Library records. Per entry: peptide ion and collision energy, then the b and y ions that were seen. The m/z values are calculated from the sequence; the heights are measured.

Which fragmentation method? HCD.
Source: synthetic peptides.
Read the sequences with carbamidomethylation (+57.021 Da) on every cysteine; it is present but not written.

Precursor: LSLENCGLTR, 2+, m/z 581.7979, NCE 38
[175.119,42] (y1),[201.123,40] (b2),[276.167,16] (y2),
[303.655,2] (y5^2),[389.251,5] (y3),[446.272,35] (y4),
[606.303,36] (y5),[720.346,100] (y6),[849.388,98] (y7),
[962.472,53] (y8),[1049.504,64] (y9)

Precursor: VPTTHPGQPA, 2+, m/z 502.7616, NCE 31
[187.108,100] (y2),[197.128,6] (b2),[409.711,5] (b8^2),
[453.227,47] (y9^2),[469.241,20] (y5),[536.283,11] (b5),
[808.395,18] (y8),[818.416,34] (b8),[905.448,26] (y9)

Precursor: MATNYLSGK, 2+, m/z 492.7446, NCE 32
[147.113,6] (y1),[203.085,44] (b2),[204.134,15] (y2),
[291.166,49] (y3),[304.133,6] (b3),[391.706,2] (y7^2),
[404.250,29] (y4),[567.314,28] (y5),[581.239,1] (b5),
[681.357,30] (y6),[782.404,100] (y7),[853.441,72] (y8)

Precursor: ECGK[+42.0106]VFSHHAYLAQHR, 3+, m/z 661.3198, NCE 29
[175.119,14] (y1),[290.081,9] (b2),[312.178,3] (y2),
[440.236,4] (y3),[498.262,18] (y8^2),[511.274,18] (y4),
[517.208,4] (b4),[566.792,20] (y9^2),[598.269,11] (b10^2),
[610.308,35] (y10^2),[624.358,18] (y5),[683.842,93] (y11^2),
[733.376,100] (y12^2),[787.421,33] (y6),[818.429,20] (y13^2),
[846.940,92] (y14^2),[858.458,35] (y7),[926.955,3] (y15^2),
[995.517,22] (y8),[1132.576,3] (y9)

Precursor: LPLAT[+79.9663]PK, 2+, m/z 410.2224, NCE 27
[147.113,2] (y1),[211.144,10] (b2),[244.166,25] (y2),
[353.680,100] (y6^2),[425.180,1] (y3),[496.217,14] (y4),
[609.301,28] (y5),[706.354,31] (y6)

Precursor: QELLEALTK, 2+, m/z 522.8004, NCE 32
[147.113,33] (y1),[248.160,57] (y2),[258.108,22] (b2),
[337.708,5] (y6^2),[361.245,19] (y3),[371.193,9] (b3),
[394.250,7] (y7^2),[432.282,53] (y4),[561.324,100] (y5),
[674.408,75] (y6),[684.356,1] (b6),[787.492,50] (y7),
[916.535,8] (y8)

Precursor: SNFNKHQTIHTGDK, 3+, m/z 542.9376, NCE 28
[147.113,35] (y1),[202.082,48] (b2),[262.140,6] (y2),
[279.138,11] (y5^2),[319.161,9] (y3),[364.677,6] (b6^2),
[420.209,22] (y4),[428.707,24] (b7^2),[450.233,20] (y8^2),
[479.230,19] (b8^2),[518.762,19] (y9^2),[535.773,6] (b9^2),
[557.268,30] (y5),[582.810,11] (y10^2),[604.302,13] (b10^2),
[639.831,30] (y11^2),[670.352,13] (y6),[683.337,13] (b12^2),
[713.365,100] (y12^2),[728.347,9] (b6),[740.850,31] (b13^2),
[770.387,7] (y13^2),[771.400,37] (y7),[899.458,11] (y8),
[1036.517,9] (y9),[1070.538,7] (b9)

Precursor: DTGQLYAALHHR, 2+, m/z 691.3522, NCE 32
[175.119,21] (y1),[217.082,29] (b2),[274.103,3] (b3),
[312.178,26] (y2),[352.701,2] (y6^2),[402.162,30] (b4),
[434.233,8] (y7^2),[449.237,28] (y3),[490.775,7] (y8^2),
[515.246,17] (b5),[554.804,3] (y9^2),[562.321,21] (y4),
[583.315,12] (y10^2),[633.358,37] (y5),[633.839,6] (y11^2),
[678.309,3] (b6),[704.395,67] (y6),[749.346,3] (b7),
[820.384,4] (b8),[867.458,100] (y7),[933.468,2] (b9),
[980.542,46] (y8),[1070.526,3] (b10),[1108.601,4] (y9),
[1165.623,8] (y10),[1207.585,1] (b11)

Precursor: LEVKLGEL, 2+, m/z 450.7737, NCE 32
[132.102,25] (y1),[243.134,76] (b2),[261.145,3] (y2),
[318.166,7] (y3),[342.202,5] (b3),[431.250,14] (y4),
[470.297,22] (b4),[559.345,42] (y5),[640.403,8] (b6),
[658.413,100] (y6),[769.445,26] (b7),[787.456,35] (y7)

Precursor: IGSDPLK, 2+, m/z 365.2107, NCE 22
[147.113,4] (y1),[171.113,10] (b2),[357.250,22] (y3),
[373.172,6] (b4),[470.225,2] (b5),[472.277,1] (y4),
[559.309,16] (y5),[583.309,1] (b6),[616.330,100] (y6)

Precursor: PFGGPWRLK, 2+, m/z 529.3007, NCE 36
[147.113,5] (y1),[245.128,13] (b2),[260.197,3] (y2),
[302.150,8] (b3),[350.219,3] (y5^2),[359.171,3] (b4),
[378.729,5] (y6^2),[399.706,3] (b7^2),[407.240,5] (y7^2),
[416.298,3] (y3),[480.774,8] (y8^2),[602.377,4] (y4),
[699.430,14] (y5),[756.452,14] (y6),[798.405,2] (b7),
[813.473,100] (y7),[960.541,64] (y8)

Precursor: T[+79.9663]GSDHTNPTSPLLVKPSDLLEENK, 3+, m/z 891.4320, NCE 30
[147.113,9] (y1),[261.156,15] (y2),[390.198,8] (y3),
[519.241,6] (y4),[522.764,7] (y9^2),[586.812,12] (y10^2),
[632.325,4] (y5),[636.346,8] (y11^2),[644.764,4] (b12^2),
[745.409,13] (y6),[797.956,11] (y14^2),[841.472,5] (y15^2),
[863.414,5] (b16^2),[940.522,26] (y17^2),[997.544,13] (y18^2),
[1044.521,100] (y9),[1048.068,11] (y19^2),[1142.049,4] (b21^2),
[1172.616,21] (y10),[1271.684,13] (y11)